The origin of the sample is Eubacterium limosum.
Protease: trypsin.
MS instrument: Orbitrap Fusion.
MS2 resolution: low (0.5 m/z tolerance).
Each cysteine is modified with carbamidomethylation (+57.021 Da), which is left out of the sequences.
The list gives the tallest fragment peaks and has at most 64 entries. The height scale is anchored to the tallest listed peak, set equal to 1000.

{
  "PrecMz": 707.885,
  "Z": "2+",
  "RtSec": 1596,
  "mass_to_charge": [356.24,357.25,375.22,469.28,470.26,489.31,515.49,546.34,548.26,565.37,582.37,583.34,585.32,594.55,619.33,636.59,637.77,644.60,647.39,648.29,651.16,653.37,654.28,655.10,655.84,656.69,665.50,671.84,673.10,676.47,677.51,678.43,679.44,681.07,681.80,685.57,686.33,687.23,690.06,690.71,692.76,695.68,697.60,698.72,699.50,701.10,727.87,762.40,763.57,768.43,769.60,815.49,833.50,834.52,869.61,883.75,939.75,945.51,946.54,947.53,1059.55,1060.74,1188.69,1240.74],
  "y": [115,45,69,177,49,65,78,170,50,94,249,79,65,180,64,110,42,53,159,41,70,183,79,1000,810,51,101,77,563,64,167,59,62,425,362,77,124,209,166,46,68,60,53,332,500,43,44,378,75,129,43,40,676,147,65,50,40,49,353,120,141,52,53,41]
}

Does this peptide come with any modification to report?
No, there is none to report.

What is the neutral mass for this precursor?
Taking the proton mass 1.00728 off the m/z and then multiplying by 2 gives 1413.755 Da.

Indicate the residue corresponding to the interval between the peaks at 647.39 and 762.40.
Spacing 115.01 -> aspartate (D), residue mass 115.03.

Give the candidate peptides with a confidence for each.
INQLLADTGNSLR (99%)

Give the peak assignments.
y3 375.22; y4 489.31; y5 546.34; y6 647.39; y7 762.40; y8 833.50; y9 946.54; y10 1059.55; y11 2+ 594.55; b3 356.24; b4 469.28; b5 582.37; b6 653.37; b7 768.43; b8 869.61; b12 1240.74; y8-H2O 815.49; b5-NH3 565.37; precursor-H2O 2+ 698.72; b4 13C 470.26; b5 13C 583.34; y6 13C 648.29; b6 13C 654.28; y7 13C 763.57; b7 13C 769.60; y8 13C 834.52; y9 13C 947.53; y10 13C 1060.74

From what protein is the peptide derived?
GPP34 family phosphoprotein (PTZ04_08665, A0ABT5UN28), residues 97 to 109; number of other genes with the same peptide: 1.

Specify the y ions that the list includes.
y3, y4, y5, y6, y7, y8, y9, y10 and y11.